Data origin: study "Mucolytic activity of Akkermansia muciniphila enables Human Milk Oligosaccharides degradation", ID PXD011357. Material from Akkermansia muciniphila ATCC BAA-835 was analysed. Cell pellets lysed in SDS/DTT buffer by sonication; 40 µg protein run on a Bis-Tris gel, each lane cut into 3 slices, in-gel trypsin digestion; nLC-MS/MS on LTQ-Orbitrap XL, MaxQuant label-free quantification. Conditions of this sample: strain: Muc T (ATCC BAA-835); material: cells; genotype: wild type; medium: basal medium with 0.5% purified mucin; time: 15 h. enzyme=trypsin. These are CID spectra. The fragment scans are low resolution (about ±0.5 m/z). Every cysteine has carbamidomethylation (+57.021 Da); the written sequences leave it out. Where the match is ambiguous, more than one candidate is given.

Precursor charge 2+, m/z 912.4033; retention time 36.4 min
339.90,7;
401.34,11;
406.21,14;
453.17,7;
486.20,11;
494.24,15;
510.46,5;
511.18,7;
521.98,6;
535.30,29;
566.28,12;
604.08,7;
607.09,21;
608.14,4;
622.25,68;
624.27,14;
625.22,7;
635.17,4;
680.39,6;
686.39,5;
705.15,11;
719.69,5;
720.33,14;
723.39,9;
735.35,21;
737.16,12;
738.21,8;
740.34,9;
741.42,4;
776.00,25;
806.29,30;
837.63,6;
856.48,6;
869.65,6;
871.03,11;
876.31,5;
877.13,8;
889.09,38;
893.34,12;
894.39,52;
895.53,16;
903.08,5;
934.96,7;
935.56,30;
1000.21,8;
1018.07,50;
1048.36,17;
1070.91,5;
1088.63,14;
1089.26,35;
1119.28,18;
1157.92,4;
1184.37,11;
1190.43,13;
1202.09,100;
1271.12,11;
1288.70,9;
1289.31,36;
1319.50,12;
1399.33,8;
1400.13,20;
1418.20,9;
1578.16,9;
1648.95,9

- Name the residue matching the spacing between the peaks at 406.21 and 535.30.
  The gap comes to 129.09. The residue that fits is glutamate (E), residue mass 129.04.

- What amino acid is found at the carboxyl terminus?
  R, arginine.

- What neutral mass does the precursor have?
  1822.792 Da, which is the difference m/z − 1.00728 multiplied by 2.

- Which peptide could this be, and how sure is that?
  DSAACEAALEALSECAR, probability 0.99

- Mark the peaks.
  y(3) at 406.21, y(4) at 535.30, y(5) at 622.25, y(6) at 735.35, y(7) at 806.29, y(9) at 1048.36, y(10) at 1119.28, y(11) at 1190.43, y(12) at 1319.50, y(13)++ at 740.34, b(7) at 705.15, b(9) at 889.09, b(10) at 1018.07, b(11) at 1089.26, b(13) at 1289.31, y(5)-H2O at 604.08, b(10)-H2O at 1000.21, b(12)-H2O at 1184.37, b(8) or y(14)++ at 776.00